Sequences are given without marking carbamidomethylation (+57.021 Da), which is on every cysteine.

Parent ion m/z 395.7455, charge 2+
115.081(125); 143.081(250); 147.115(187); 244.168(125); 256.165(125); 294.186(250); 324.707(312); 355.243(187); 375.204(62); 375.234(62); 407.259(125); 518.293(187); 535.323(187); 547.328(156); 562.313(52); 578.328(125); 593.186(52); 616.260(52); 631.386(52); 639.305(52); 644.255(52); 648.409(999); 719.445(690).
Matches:
1. AALQLFK, probability 99%
Modified residues: none | Intensity explained: 63% | Backbone bonds with an ion: 3 of 6 | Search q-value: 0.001 | Protein match: Carboxypeptidase (LOC101503453, A0A1S2XJF6) | Residues: 452-458 | Observed mass: 789.476 Da | Residues whose order the peaks leave open: Q4-K7
Marked peaks: y4 at 535.323, y5 at 648.409, y5++ at 324.707, y6 at 719.445, b2 at 143.081, b3 at 256.165, y4-NH3 at 518.293, y5-NH3 at 631.386

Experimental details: The sample was sourced from Cicer arietinum. Phosphoproteome study of chickpea seeds across three sequential developmental phases (nutrient synthesis, accumulation and utilization), spanning the photoheterotrophic developing seed to mature and germinating seeds. TiO2-enriched phosphopeptides from each phase were analysed in triplicate. Digested with trypsin. Instrument for these spectra: TripleTOF 6600.